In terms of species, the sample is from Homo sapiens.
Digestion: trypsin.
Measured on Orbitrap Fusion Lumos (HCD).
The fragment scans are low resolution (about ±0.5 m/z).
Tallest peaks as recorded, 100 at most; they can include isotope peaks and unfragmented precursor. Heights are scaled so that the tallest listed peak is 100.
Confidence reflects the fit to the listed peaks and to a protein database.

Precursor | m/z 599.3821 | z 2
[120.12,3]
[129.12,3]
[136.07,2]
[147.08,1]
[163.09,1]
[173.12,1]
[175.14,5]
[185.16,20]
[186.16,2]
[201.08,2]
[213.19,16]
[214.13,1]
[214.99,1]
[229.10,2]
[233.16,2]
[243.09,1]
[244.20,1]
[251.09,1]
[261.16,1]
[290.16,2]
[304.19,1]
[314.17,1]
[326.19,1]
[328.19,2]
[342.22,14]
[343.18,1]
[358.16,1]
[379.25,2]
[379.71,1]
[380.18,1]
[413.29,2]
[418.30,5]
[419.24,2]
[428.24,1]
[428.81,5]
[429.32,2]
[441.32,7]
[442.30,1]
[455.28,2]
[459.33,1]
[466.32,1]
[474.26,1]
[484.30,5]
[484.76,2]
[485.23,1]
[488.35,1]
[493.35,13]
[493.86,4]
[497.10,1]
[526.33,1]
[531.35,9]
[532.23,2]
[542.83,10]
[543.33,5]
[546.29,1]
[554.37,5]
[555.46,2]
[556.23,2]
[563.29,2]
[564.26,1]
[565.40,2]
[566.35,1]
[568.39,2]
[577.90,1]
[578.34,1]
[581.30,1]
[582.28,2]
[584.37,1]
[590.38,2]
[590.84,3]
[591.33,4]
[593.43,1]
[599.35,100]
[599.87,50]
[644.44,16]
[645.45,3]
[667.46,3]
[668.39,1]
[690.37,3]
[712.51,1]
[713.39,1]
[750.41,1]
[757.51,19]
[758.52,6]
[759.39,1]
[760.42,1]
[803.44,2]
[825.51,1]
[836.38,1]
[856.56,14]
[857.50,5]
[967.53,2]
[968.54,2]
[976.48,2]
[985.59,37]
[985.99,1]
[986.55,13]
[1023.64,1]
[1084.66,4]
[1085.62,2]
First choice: IVEVLLIKDR, probability 99%
Elemental formula: C55H100N14O15; Precursor mass error: +0.3 ppm; Share of listed intensity explained: 47%; Cleavages seen: 9 of 9; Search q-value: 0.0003; Taxon: Homo sapiens; Measured neutral mass: 1196.750 Da
What each peak is:
175.14: y1+
290.16: y2+
418.30: y3+
531.35: y4+
644.44: y5+
757.51: y6+
856.56: y7+
428.81: y7++
985.59: y8+
493.35: y8++
1084.66: y9+
542.83: y9++
213.19: b2+
342.22: b3+
441.32: b4+
554.37: b5+
667.46: b6+
1023.64: b9+
484.30: y8-H2O++
185.16: a2+
413.29: a4+
526.33: a5+
419.24: y3+ isotope
442.30: b4+ isotope
532.23: y4+ isotope
555.46: b5+ isotope
645.45: y5+ isotope
668.39: b6+ isotope
758.52: y6+ isotope
857.50: y7+ isotope
1085.62: y9+ isotope